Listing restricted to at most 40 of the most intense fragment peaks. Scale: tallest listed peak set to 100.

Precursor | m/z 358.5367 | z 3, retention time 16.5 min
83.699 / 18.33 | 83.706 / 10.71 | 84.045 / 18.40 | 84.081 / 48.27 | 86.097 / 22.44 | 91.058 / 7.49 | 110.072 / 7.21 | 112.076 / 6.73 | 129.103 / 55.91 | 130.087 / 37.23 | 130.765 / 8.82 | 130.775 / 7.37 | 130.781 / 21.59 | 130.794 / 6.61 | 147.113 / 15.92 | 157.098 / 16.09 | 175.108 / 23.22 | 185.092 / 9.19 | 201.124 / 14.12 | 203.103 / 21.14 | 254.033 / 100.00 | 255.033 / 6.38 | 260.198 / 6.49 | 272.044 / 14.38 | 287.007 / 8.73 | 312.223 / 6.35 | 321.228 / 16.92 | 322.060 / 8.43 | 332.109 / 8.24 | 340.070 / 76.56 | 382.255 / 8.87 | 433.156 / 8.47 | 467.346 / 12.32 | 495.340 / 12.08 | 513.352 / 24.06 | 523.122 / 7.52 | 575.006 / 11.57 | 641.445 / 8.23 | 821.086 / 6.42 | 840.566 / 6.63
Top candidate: TTDDPRKLK
Assignment confidence: very strong
Formula: C45H80N14O16 | Theoretical neutral mass: 1072.5877 Da | Precursor mass error: +0.6 ppm | Intensity explained: 41% | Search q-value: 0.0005 | Protein: Cell division cycle 5-like protein (CDC5L, Q99459) | Organism: Homo sapiens | Measured neutral mass: 1072.588 Da | Stretches of unproven order: P5-K7
Interpreted peaks: imm(K-NH3) at 84.081, imm(L/I) at 86.097, y_1-H2O at 129.103, y_1-NH3 at 130.087, y_1 at 147.113, a_2 at 175.108, b_2-H2O at 185.092, b_2 at 203.103, y_2 at 260.198, y_5 2+ at 321.228, internal TDD at 332.109, internal PRK at 382.255, b_4 at 433.156, internal PRKL at 495.340, y_5 at 641.445

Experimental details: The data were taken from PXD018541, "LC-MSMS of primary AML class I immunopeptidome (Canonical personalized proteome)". Taxon: Homo sapiens. Experimental condition: material: leukemic blasts; clinical group: acute myeloid leukemia; extract: MHC class I peptides. No protease was added before measurement. The data come from Q Exactive HF.